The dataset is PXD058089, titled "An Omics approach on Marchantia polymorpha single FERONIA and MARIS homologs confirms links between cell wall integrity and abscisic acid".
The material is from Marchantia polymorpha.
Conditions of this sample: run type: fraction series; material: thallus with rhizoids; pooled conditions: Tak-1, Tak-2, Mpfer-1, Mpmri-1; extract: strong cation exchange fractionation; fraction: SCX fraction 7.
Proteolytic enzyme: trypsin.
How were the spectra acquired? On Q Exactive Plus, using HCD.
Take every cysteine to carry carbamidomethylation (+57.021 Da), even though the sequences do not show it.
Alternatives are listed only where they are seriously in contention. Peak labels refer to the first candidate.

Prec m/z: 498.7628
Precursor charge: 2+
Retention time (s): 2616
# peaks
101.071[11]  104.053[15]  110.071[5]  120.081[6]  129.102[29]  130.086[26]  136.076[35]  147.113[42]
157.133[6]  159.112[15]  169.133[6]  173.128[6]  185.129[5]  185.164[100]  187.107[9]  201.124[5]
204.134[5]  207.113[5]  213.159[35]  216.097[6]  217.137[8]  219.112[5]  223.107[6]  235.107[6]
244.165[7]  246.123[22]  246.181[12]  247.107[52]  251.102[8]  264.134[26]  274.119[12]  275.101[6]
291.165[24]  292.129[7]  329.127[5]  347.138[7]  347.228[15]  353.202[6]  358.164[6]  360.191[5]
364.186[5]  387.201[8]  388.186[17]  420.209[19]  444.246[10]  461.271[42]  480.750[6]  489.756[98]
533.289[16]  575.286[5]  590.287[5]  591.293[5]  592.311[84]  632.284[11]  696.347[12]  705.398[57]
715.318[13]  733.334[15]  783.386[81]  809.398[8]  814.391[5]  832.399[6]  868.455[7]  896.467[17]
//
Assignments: 147.113: y1 +K; 246.181: y2 +V; 347.228: y3 +T; 461.271: y4 +N; 592.311: y5 +M; 705.398: y6 +L; 353.202: y6++; 868.455: y7 +Y; 292.129: b2 +QY; 129.102: y1-H2O; 130.086: y1-NH3; 444.246: y4-NH3; 575.286: y5-NH3; 274.119: b2-H2O; 275.101: b2-NH3; 387.201: b3-H2O; 388.186: b3-NH3; 632.284: b5-H2O; 733.334: b6-H2O; 832.399: b7-H2O; 101.071: a1; 264.134: a2; 489.756: prec-H2O++; 173.128: int(TV-CO); 201.124: int(TV); 216.097: int(NT); 329.127: int(MNT-H2O); 347.138: int(MNT); 104.053: M immonium; 136.076: Y immonium
First choice: QYLMNTVK (99%)
Mods: none
Share of listed intensity explained: 54%
Organism: Marchantia polymorpha
Neutral mass: 995.511 Da
Order not fixed by the main ion series: none
Further peaks fit a co-eluting peptide: VLSYIESGK [z=2] - 204.134: y2; 213.159: b2; 291.165: y3; 420.209: y4; 533.289: y5; 783.386: y7; 896.467: y8